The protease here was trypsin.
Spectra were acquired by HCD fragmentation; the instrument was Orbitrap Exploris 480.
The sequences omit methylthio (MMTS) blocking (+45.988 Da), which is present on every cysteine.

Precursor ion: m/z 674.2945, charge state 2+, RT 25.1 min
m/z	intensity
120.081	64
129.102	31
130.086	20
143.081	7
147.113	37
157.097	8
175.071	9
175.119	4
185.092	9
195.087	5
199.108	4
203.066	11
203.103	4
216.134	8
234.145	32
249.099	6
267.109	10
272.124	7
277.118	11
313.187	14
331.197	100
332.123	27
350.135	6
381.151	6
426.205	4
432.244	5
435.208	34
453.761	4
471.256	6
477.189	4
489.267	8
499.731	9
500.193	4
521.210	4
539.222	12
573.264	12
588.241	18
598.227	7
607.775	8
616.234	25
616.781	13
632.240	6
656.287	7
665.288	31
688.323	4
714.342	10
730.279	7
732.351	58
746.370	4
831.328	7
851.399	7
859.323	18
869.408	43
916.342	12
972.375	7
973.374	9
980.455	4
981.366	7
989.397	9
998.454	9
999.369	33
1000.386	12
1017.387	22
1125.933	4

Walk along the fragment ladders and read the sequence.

Precursor at m/z 674.2945 and 2+, hence neutral mass 1346.574 Da.

y series read C-terminus first; origin at water plus a proton (19.018):
y1 147.113: +128.095 = K
y2 234.145: +87.032 = S
y3 331.197: +97.052 = P
y4 432.244: +101.047 = T
y5 489.267: +57.023 = G
y ion 732.351: +243.084 = a gap (could be D + Q, or E + N, or G + W, in either order)
y ion 869.408: +137.057 = H
y ion 998.454: +129.046 = E
The gap from the last y ion to the whole peptide (MH+) is 349.13, which corresponds to a gap (could be W + Y, in either order)

Take a proton (1.007) as the start and read the b series from the N-terminus:
b2 203.066: +202.059 = a gap (could be A + M, or D + S, in either order)
b3 350.135: +147.069 = F
b5 616.234: +266.099 = a gap (could be E + H, in either order)
b ion 730.279: +114.045 = perhaps N, or G + G
b ion 859.323: +129.044 = E
b ion 916.342: +57.019 = G
b ion 1017.387: +101.045 = T
From the final b ion to the whole peptide (MH+ minus water): 312.18 = perhaps R + R

Combined: (202.059 Da)FEH(114.045 Da)EGTPSK. These steps give only the mass of each gap.

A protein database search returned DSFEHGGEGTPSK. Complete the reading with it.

202.059 Da is DS, whose residues add up to 202.059.
114.045 Da is GG, whose residues add up to 114.043.
Its calculated mass is 1346.574 Da, and the precursor gives 1346.574.

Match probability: 99%
Marked peaks:
| m/z | ion |
|---|---|
| 147.113 | y1 |
| 234.145 | y2 |
| 331.197 | y3 |
| 432.244 | y4 |
| 489.267 | y5 |
| 732.351 | y8 |
| 869.408 | y9 |
| 435.208 | y9(2+) |
| 998.454 | y10 |
| 499.731 | y10(2+) |
| 573.264 | y11(2+) |
| 616.781 | y12(2+) |
| 203.066 | b2 |
| 350.135 | b3 |
| 616.234 | b5 |
| 730.279 | b7 |
| 859.323 | b8 |
| 916.342 | b9 |
| 1017.387 | b10 |
| 129.102 | y1-H2O |
| 130.086 | y1-NH3 |
| 216.134 | y2-H2O |
| 313.187 | y3-H2O |
| 471.256 | y5-H2O |
| 714.342 | y8-H2O |
| 851.399 | y9-H2O |
| 426.205 | y9-H2O(2+) |
| 607.775 | y12-H2O(2+) |
| 332.123 | b3-H2O |
| 598.227 | b5-H2O |
| 500.193 | b10-H2O(2+) |
| 175.071 | a2 |
| 588.241 | a5 |
| 831.328 | a8 |
| 989.397 | a10 |
| 665.288 | precursor-H2O(2+) |
| 157.097 | internal-PS-CO |
| 185.092 | internal-PS |
| 195.087 | internal-HG |
| 199.108 | internal-TP |
| 249.099 | internal-EH-H2O |
| 267.109 | internal-EH |
| 277.118 | internal-FE |
| 381.151 | internal-EHGG |
| 120.081 | imm F |